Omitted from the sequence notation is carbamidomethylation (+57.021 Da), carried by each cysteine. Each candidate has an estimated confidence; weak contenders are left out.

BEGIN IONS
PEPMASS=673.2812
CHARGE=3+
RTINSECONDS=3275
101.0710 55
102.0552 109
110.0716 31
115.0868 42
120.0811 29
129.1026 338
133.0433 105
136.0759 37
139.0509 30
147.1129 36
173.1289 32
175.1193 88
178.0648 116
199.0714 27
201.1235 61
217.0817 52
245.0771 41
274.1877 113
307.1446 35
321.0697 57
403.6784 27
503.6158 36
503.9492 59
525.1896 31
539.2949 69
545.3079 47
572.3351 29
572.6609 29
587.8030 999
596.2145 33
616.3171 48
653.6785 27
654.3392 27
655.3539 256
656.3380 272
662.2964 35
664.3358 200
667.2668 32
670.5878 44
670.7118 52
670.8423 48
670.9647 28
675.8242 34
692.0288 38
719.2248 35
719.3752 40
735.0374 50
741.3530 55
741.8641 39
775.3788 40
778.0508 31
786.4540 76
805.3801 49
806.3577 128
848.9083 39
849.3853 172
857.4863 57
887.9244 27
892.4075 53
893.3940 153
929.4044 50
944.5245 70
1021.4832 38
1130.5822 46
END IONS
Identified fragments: [(147.11, "y(1)"), (307.14, "y(2)"), (596.21, "y(4)"), (806.36, "y(6)"), (403.68, "y(6)++"), (893.39, "y(7)"), (1021.48, "y(8)"), (675.82, "y(11)++"), (741.35, "y(12)++"), (849.39, "y(14)++"), (929.40, "y(15)++"), (321.07, "b(2)"), (129.10, "y(1)-H2O"), (133.04, "a(1)"), (667.27, "parent-H2O+++"), (102.06, "immonium E")]
Peptide matches:
1. CCSEMSELKSPICQ(deam)CK (near certain, 98%)
Elemental formula: C78H132N22O30S5
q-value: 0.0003
Order not fixed by the main ion series: S3-E4, S6-L8, P11-I12, C13-Q14

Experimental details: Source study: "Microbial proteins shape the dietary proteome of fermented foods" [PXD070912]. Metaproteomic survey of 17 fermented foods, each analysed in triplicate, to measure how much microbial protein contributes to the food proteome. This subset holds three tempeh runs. Experimental condition: material: tempeh; extract: SDS lysate, S-Trap tryptic peptides. The peptides result from digestion with trypsin. Setup: Orbitrap Exploris 480, HCD.